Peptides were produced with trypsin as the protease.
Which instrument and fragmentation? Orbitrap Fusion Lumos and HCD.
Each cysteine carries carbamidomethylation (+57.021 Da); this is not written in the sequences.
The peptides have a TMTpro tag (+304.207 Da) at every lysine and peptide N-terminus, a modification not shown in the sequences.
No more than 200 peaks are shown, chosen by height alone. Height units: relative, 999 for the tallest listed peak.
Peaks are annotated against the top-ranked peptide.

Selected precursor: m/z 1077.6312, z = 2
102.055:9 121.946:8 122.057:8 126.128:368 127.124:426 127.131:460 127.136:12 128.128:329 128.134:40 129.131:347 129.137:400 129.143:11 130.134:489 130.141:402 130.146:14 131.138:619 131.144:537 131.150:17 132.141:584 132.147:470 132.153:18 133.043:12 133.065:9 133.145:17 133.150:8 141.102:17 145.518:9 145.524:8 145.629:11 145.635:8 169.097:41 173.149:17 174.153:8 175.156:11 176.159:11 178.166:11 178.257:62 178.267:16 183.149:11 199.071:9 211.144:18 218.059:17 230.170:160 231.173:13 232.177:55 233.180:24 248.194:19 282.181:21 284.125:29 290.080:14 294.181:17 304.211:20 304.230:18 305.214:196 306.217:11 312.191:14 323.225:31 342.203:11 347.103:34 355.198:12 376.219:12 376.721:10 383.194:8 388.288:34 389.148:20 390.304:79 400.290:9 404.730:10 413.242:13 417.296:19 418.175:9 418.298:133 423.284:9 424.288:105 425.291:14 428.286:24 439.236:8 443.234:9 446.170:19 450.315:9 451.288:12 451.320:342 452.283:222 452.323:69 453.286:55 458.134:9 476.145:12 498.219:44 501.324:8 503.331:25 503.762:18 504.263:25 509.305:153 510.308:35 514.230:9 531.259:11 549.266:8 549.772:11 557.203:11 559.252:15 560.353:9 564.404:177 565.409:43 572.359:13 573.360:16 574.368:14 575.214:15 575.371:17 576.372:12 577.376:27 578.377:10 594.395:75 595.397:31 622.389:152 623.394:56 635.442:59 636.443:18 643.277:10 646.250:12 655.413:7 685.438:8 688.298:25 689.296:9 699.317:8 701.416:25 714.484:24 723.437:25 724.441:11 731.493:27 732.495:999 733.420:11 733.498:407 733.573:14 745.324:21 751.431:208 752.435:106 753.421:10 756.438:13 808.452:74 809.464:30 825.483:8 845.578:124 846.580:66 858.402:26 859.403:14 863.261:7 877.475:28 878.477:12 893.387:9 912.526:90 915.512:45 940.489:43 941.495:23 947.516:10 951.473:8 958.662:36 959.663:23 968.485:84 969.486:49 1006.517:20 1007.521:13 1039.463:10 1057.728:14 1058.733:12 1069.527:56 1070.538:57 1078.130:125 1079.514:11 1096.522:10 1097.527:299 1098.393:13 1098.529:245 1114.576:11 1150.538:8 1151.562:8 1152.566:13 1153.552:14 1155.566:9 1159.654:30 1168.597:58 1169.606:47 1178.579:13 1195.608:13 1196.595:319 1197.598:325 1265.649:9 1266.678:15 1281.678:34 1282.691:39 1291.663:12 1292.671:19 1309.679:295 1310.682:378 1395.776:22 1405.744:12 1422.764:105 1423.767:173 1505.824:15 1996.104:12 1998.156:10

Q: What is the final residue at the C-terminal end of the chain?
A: Lysine, symbol K.

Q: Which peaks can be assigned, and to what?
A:
451.320	y1
564.404	y2
635.442	y3
732.495	y4
845.578	y5
958.662	y6
1057.728	y7
452.283	b1
509.305	b2
622.389	b3
751.431	b4
808.452	b5
968.485	b6
1097.527	b7
1196.595	b8
1309.679	b9
1422.764	b10
714.484	y4-H2O
733.420	b4-H2O
1079.514	b7-H2O
1178.579	b8-H2O
1291.663	b9-H2O
424.288	a1
594.395	a3
723.437	a4
940.489	a6
1069.527	a7
1168.597	a8
1281.678	a9
141.102	int PA-CO
169.097	int PA
183.149	int IP-CO
211.144	int IP
218.059	int GC
282.181	int IPA
290.080	int CE
342.203	int EVL
347.103	int EGC
389.148	int CEV
446.170	int GCEV
476.145	int EGCE
102.055	immonium E
133.043	immonium C(cam)
305.214	cleaved tag
126.128	tag reporter
127.124	tag reporter
127.131	tag reporter
127.136	tag reporter
128.128	tag reporter
128.134	tag reporter
129.131	tag reporter
129.137	tag reporter
129.143	tag reporter
130.134	tag reporter
130.141	tag reporter
130.146	tag reporter
131.138	tag reporter
131.144	tag reporter
131.150	tag reporter
132.141	tag reporter
132.147	tag reporter
132.153	tag reporter
133.145	tag reporter
133.150	tag reporter
306.217	cleaved tag isotope
425.291	a1 isotope
452.323	y1 isotope
453.286	b1 isotope
510.308	b2 isotope
565.409	y2 isotope
595.397	a3 isotope
623.394	b3 isotope
636.443	y3 isotope
724.441	a4 isotope
733.498	y4 isotope
752.435	b4 isotope
846.580	y5 isotope
941.495	a6 isotope
959.663	y6 isotope
969.486	b6 isotope
1058.733	y7 isotope
1070.538	a7 isotope
1098.529	b7 isotope
1169.606	a8 isotope
1197.598	b8 isotope
1282.691	a9 isotope
1292.671	b9-H2O isotope
1310.682	b9 isotope
1423.767	b10 isotope

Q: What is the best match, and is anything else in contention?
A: FGLEGCEVLIPALK (99%)

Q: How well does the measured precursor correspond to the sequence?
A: Error +2.9 ppm vs. calculated m/z 1077.6280.